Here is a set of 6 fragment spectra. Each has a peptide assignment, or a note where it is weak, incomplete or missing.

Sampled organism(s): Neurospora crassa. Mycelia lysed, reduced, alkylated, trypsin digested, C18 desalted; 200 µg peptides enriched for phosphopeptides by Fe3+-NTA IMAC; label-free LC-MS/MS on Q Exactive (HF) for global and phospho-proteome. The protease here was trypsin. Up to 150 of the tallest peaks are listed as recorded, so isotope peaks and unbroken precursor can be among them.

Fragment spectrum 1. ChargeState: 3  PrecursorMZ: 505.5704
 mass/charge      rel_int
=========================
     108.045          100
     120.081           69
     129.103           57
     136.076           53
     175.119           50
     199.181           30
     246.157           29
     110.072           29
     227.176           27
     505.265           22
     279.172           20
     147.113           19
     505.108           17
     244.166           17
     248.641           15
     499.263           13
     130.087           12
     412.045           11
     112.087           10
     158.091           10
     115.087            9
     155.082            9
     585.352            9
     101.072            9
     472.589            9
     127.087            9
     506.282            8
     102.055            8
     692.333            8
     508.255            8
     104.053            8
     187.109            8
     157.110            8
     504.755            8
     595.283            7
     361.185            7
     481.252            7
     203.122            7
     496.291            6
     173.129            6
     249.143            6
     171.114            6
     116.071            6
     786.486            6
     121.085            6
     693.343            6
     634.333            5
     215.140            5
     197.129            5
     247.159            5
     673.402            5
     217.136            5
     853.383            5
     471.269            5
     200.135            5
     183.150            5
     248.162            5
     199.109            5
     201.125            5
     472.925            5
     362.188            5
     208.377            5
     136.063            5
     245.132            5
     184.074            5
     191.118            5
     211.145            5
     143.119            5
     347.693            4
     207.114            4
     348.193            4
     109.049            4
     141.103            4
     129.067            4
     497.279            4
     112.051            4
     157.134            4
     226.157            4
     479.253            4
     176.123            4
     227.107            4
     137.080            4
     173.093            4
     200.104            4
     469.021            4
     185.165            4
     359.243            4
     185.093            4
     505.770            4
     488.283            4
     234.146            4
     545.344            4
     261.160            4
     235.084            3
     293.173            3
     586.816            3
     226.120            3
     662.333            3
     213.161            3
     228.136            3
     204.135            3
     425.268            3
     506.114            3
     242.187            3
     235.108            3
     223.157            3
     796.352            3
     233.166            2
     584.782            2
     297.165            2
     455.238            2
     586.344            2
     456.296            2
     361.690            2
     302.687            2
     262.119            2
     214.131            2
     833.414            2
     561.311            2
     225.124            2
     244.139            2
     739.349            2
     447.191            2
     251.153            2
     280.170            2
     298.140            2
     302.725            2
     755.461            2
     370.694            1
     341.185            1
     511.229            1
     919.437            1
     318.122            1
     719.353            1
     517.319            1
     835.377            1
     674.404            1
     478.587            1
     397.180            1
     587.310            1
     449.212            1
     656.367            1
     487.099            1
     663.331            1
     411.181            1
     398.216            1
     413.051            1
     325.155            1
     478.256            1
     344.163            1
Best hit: RGPSTYGGGSSFADR, 99%
PTMs: none; Precursor error: -1.1 ppm
Peaks accounted for:
120.081: Imm-F
136.076: Imm-Y
175.119: y1
499.263: b5
112.087: Imm-R-NH3
158.091: y1-NH3
508.255: y4
157.110: y1-H2O
595.283: y5
361.185: y3
481.252: b5-H2O
121.085: Imm-F+i
634.333: a6
853.383: y9
471.269: a5
176.123: y1+i
137.080: Imm-Y+i
293.173: b3-H2O
662.333: b6
796.352: y8
214.131: b2
739.349: y7
719.353: b7
835.377: y9-H2O
663.331: b6+i
398.216: b4
344.163: y3-NH3

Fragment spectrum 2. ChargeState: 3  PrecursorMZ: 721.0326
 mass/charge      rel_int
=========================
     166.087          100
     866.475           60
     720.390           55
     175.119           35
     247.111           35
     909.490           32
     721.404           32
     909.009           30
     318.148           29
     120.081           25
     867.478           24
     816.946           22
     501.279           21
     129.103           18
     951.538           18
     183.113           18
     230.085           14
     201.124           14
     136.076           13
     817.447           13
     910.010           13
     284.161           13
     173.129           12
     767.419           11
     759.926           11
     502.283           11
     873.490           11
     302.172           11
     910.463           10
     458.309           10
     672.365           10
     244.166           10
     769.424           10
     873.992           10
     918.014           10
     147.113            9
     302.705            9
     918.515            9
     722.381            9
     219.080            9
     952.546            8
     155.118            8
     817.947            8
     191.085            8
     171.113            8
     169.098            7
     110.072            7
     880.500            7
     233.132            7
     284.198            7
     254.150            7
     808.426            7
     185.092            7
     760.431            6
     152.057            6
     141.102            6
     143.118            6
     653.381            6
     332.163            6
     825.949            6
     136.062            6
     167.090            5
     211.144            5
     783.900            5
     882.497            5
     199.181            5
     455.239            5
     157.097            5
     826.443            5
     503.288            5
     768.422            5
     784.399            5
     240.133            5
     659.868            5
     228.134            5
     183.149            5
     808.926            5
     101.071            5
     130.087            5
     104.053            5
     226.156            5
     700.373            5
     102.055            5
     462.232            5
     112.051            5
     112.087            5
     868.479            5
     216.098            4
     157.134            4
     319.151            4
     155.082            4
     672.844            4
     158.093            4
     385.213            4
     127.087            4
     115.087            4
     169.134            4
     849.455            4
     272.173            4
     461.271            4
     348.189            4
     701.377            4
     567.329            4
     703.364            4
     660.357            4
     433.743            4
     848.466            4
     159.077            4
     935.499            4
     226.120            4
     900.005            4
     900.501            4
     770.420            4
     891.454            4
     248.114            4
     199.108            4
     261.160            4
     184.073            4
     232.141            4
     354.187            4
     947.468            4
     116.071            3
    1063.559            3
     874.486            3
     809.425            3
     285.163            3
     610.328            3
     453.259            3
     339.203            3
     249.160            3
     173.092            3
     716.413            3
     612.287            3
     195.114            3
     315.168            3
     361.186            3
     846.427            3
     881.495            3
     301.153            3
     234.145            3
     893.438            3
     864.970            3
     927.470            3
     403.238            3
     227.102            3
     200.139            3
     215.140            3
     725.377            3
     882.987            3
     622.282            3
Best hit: VM(ox)ALNSIVRQS(ph)PPPITGER, 98%
PTMs: oxidation on M2 and phosphorylation on S11; Precursor error: -0.1 ppm
Peaks accounted for:
866.475: y8
175.119: y1
247.111: b2
909.009: y17-H3PO4(2+)
318.148: b3
867.478: y8+i
816.946: y15-H3PO4(2+)
183.113: b2-CH4SO
817.447: y15-H3PO4(2+)+i
759.926: y14-H3PO4(2+)
873.490: y16-H3PO4(2+)
672.365: y6
769.424: y7
873.992: y16-H3PO4(2+)+i
817.947: y15-H3PO4(2+)+2i
254.150: b3-CH4SO
760.431: y14-H3PO4(2+)+i
332.163: int(M(ox)AL)
659.868: y12-H3PO4(2+)
101.071: Imm-Q
104.053: Imm-M
102.055: Imm-E
462.232: y4
112.087: Imm-R-NH3
868.479: y8+2i
319.151: b3+i
158.093: y1-NH3
385.213: y7(2+)
849.455: y8-NH3
433.743: y8(2+)
848.466: y8-H2O
935.499: y9-H3PO4
248.114: b2+i
1063.559: y10-H3PO4
874.486: y16-H3PO4(2+)+2i
610.328: y11-H3PO4(2+)
716.413: y13-H3PO4(2+)
315.168: int(LNS)
361.186: y3

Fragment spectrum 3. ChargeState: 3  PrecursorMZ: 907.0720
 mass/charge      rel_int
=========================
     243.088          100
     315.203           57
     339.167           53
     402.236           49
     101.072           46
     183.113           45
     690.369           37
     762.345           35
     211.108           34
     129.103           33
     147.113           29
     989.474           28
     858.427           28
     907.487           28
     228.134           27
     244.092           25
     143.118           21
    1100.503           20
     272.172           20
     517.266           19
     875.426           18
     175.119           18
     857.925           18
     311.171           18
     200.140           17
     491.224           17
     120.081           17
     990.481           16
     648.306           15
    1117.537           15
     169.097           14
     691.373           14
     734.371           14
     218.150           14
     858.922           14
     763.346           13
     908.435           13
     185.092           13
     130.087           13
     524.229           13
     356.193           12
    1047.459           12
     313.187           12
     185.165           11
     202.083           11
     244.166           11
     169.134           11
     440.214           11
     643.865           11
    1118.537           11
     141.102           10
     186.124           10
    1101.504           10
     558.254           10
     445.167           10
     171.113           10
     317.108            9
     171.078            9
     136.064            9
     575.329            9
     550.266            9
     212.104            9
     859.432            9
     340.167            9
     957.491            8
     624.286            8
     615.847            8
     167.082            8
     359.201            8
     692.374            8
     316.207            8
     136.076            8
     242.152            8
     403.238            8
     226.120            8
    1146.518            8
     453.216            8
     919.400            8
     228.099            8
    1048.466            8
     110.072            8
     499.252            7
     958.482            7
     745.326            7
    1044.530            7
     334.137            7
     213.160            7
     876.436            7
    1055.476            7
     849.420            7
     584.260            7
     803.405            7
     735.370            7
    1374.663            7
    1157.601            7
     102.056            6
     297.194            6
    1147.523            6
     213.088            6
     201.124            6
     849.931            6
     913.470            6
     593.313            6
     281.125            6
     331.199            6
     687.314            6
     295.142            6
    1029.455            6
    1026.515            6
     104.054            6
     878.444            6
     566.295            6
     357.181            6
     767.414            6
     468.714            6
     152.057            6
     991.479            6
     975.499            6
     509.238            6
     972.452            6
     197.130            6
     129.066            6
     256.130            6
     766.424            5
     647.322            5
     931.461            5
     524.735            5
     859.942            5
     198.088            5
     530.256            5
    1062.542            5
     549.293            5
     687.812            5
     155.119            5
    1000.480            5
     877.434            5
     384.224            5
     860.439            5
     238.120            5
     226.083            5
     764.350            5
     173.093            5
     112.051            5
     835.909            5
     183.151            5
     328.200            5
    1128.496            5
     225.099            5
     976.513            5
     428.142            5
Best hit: (ac)-S(ph)VQTS(ph)PSKQVTSGIQNLNMDSPAK, 55% or (ac)-SVQT(ph)S(ph)PSKQVTSGIQNLNMDSPAK, 20% or (ac)-S(ph)VQTSPS(ph)KQVTSGIQNLNMDSPAK, 10% or (ac)-SVQTS(ph)PS(ph)KQVTSGIQNLNMDSPAK, 10%
Localization is not certain.
Peaks accounted for (first sequence):
315.203: y3
339.167: b3-H3PO4
402.236: y4
101.072: Imm-Q
762.345: y7
211.108: b2-H3PO4
129.103: y1-H2O
147.113: y1
989.474: y9
1100.503: y10-NH3
517.266: y5
875.426: y8
200.140: y2-H2O
990.481: y9+i
648.306: y6
1117.537: y10
218.150: y2
763.346: y7+i
130.087: y1-NH3
524.229: b9-H3PO4(2+)
356.193: int(IQN)
1047.459: b9-H3PO4
313.187: int(PSK)
440.214: b4-H3PO4
1118.537: y10+i
1101.504: y10-NH3+i
550.266: y10-H2O(2+)
340.167: b3-H3PO4+i
624.286: b11-H3PO4(2+)
316.207: y3+i
403.238: y4+i
1146.518: b10-H3PO4
919.400: b8-H3PO4
1048.466: b9-H3PO4+i
499.252: y5-H2O
745.326: y7-NH3
876.436: y8+i
1374.663: y13
297.194: y3-H2O
1147.523: b10-H3PO4+i
201.124: y2-NH3
104.054: Imm-M
991.479: y9+2i
972.452: y9-NH3
256.130: int(SPA)
524.735: b9-H3PO4(2+)+i
877.434: y8+2i
384.224: y4-H2O
238.120: int(SPA-H2O)
764.350: y7+2i

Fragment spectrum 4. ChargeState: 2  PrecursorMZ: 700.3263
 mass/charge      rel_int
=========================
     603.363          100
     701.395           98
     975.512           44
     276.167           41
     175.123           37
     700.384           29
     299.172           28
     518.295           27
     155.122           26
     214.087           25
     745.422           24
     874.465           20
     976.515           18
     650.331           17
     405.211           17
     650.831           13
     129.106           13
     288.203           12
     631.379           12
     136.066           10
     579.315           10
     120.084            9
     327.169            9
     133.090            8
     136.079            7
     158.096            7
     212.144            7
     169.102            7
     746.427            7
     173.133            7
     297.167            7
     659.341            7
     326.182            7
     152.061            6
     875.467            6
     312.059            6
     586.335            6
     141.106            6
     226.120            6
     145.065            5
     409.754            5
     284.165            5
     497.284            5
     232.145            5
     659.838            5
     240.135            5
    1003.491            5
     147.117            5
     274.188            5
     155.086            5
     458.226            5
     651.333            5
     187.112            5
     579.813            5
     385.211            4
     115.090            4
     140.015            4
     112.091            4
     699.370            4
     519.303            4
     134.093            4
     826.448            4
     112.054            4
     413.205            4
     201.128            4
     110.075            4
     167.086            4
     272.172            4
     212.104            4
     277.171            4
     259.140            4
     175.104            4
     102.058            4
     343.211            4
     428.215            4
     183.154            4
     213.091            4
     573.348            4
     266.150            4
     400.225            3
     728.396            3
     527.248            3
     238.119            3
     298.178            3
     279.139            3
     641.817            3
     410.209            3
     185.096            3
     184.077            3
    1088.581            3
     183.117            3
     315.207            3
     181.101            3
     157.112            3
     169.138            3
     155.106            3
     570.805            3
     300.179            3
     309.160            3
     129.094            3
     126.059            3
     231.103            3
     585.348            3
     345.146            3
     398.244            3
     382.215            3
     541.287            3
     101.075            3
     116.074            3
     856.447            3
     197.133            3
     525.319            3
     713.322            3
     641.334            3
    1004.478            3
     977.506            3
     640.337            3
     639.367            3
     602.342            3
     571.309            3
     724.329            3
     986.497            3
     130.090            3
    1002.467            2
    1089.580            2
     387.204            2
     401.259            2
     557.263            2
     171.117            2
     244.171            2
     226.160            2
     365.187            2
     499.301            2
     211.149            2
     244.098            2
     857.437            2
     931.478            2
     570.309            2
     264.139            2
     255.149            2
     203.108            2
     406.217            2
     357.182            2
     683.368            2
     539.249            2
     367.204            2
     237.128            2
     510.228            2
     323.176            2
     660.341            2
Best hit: SGS(ph)ITENIIETR, 98%
PTMs: phosphorylation on S3; Precursor error: -0.8 ppm
Peaks accounted for:
975.512: y8
276.167: y2
518.295: y4
745.422: y6
874.465: y7
976.515: y8+i
405.211: y3
631.379: y5
579.315: y10-H3PO4(2+)
327.169: b4-H3PO4
746.427: y6+i
875.467: y7+i
312.059: b3
458.226: int(ITEN)
579.813: y10-H3PO4(2+)+i
519.303: y4+i
277.171: y2+i
259.140: y2-NH3
428.215: b5-H3PO4
728.396: y6-NH3
856.447: y7-H2O
387.204: y3-H2O
557.263: b6-H3PO4
857.437: y7-NH3
406.217: y3+i

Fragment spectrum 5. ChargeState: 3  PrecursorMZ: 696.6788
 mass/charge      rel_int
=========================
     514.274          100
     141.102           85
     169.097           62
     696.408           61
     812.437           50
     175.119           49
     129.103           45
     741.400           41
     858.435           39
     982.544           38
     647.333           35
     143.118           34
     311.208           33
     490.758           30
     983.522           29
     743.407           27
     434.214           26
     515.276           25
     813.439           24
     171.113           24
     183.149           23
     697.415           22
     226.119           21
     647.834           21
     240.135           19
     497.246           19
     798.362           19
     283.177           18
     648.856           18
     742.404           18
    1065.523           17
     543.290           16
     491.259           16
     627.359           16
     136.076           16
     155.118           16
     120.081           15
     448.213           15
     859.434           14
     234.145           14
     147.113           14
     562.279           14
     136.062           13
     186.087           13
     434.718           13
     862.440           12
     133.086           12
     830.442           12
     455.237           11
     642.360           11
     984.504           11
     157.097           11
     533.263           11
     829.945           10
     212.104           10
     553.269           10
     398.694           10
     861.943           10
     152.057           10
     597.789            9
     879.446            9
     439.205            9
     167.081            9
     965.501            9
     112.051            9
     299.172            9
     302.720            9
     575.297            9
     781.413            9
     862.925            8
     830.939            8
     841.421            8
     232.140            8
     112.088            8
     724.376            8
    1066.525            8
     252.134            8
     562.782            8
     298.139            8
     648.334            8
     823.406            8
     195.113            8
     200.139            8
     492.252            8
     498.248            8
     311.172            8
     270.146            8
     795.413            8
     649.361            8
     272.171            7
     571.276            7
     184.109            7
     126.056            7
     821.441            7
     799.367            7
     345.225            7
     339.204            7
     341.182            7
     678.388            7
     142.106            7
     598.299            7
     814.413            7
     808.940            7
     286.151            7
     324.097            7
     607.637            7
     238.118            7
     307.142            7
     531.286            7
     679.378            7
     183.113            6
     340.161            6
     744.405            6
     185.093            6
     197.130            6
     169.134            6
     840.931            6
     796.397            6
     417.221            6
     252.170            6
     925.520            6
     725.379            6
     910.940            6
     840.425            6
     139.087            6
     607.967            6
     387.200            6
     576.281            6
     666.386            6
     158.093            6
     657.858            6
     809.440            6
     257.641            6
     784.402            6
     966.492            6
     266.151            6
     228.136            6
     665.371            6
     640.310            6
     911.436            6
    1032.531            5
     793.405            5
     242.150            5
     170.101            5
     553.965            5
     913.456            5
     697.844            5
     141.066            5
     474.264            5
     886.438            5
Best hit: APATTESAS(ph)PIGIANLPNQR, 85% or APATTES(ph)ASPIGIANLPNQR, 10%
Localization is not certain.
PTMs: phosphorylation on S9; Precursor error: +4.7 ppm
Peaks accounted for (first sequence):
514.274: y4
141.102: a2
169.097: b2
812.437: y7
175.119: y1
741.400: y6
982.544: y9
515.276: y4+i
813.439: y7+i
240.135: b3
497.246: y4-NH3
798.362: b9-H3PO4
742.404: y6+i
1065.523: b12-H3PO4
627.359: y5
299.172: int(IAN)
112.088: Imm-R-NH3
724.376: y6-NH3
1066.525: b12-H3PO4+i
252.134: int(PAT-H2O)
498.248: y4-NH3+i
270.146: int(PAT)
795.413: y7-NH3
571.276: b6
799.367: b9-H3PO4+i
341.182: b4
142.106: a2+i
286.151: y2-NH3
340.161: int(PNQ)
417.221: y3
925.520: y8
725.379: y6-NH3+i
158.093: y1-NH3
257.641: y4(2+)
242.150: int(GIA)
170.101: b2+i

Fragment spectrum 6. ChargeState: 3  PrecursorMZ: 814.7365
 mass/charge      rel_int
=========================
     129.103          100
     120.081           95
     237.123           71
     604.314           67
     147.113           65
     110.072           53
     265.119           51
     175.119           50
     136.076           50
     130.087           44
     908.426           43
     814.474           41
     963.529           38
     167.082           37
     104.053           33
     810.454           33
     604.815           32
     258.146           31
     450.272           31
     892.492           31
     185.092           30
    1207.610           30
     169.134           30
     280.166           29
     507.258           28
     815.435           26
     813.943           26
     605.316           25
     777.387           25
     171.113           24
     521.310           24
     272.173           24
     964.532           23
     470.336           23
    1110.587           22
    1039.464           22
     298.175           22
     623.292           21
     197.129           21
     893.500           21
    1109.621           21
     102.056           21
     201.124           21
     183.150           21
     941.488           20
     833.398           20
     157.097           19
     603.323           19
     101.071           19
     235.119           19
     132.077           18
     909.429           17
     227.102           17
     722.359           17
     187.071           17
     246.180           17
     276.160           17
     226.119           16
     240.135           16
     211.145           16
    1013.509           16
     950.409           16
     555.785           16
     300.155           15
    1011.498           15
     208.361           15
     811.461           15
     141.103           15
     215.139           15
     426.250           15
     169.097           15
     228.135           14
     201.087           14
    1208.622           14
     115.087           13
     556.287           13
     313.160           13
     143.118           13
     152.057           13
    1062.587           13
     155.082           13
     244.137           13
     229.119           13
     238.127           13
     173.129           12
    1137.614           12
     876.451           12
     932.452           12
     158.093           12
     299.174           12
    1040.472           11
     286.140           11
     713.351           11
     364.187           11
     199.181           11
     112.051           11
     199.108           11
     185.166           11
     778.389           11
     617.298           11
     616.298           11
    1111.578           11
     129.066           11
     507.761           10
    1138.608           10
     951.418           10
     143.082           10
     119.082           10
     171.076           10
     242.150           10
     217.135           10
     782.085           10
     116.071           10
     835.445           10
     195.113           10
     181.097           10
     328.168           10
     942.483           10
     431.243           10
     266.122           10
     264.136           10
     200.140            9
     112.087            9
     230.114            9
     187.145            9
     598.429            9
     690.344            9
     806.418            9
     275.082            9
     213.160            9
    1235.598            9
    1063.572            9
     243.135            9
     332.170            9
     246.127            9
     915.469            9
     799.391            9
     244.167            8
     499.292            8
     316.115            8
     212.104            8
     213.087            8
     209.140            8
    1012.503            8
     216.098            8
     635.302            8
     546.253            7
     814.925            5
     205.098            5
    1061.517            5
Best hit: RSS(ph)LVVADMPVPPHVSSPMVEK, 70% or RS(ph)SLVVADMPVPPHVSSPMVEK, 25%
Localization is not certain.
Peaks accounted for (first sequence):
129.103: y1-H2O
604.314: y11(2+)
147.113: y1
110.072: Imm-H
130.087: y1-NH3
908.426: b8
104.053: Imm-M
810.454: b8-H3PO4
604.815: y11(2+)+i
258.146: y2-H2O
1207.610: y11
507.258: y9(2+)
605.316: y11(2+)+2i
777.387: y7
1039.464: b9
623.292: b5
102.056: Imm-E
941.488: b9-H3PO4
603.323: y5
909.429: b8+i
722.359: b6
276.160: y2
1013.509: y9
555.785: y10(2+)
811.461: b8-H3PO4+i
426.250: b4-H3PO4
1208.622: y11+i
556.287: y10(2+)+i
313.160: b3-H3PO4
244.137: b2
1137.614: b11-H3PO4
876.451: y8
1040.472: b9+i
286.140: int(VAD)
778.389: y7+i
507.761: y9(2+)+i
1138.608: b11-H3PO4+i
782.085: precursor-H3PO4(3+)
328.168: int(MPV)
942.483: b9-H3PO4+i
431.243: int(VPPH)
112.087: Imm-R-NH3
690.344: y6
1235.598: b11
332.170: int(PPH)